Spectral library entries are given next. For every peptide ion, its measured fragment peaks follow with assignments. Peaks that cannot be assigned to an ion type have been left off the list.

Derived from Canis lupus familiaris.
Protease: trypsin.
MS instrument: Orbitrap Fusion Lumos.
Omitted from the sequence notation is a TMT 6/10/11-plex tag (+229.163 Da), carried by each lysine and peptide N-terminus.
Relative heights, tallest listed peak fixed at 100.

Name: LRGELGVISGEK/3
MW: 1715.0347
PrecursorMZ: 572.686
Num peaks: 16
230.170 59 tag ion
343.213 12 b4++
376.276 46 y1
428.267 24 b6++
477.801 35 b7++
562.340 32 y3
577.857 15 b9++
649.372 94 y4
668.392 15 b4-NH3
762.456 27 y5
838.496 24 b6-NH3
855.525 21 b6
926.600 100 a7
954.593 40 b7
1039.682 10 a8
1067.679 10 b8
Match probability: 99%